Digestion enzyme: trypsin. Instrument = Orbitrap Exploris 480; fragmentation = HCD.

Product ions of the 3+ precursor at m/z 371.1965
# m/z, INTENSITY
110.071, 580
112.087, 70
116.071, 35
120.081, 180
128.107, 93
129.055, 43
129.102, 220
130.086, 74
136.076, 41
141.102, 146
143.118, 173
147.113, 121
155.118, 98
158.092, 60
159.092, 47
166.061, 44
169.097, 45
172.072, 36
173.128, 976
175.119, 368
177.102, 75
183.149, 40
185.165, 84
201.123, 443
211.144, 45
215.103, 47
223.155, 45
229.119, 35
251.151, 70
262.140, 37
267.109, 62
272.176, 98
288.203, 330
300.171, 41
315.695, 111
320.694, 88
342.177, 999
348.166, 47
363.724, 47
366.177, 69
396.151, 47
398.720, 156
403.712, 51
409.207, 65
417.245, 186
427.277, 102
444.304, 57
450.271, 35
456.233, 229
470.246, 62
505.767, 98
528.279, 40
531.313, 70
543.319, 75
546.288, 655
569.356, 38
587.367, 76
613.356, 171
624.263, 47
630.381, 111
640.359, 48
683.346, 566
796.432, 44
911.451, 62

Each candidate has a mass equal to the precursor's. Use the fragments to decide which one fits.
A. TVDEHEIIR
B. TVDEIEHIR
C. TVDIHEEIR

C, which is TVDIHEEIR. How many b and y ions match? 8 for A, 8 for B and 12 for C.

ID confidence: 99%
Marked peaks: 342.177 (y5^2); 173.128 (a2); 546.288 (y4); 110.071 (imm H); 683.346 (y5); 201.123 (b2); 175.119 (y1); 288.203 (y2); 456.233 (y7^2); 417.245 (y3); 398.720 (y6^2); 505.767 (y8^2); 112.087 (imm R-NH3); 251.151 (internal IH); 366.177 (internal DIH); 267.109 (internal HE); 911.451 (y7); 158.092 (y1-NH3); 396.151 (internal HEE); 215.103 (internal VD); 223.155 (internal IH-CO); 796.432 (y6); 528.279 (y4-H2O); 229.119 (internal DI)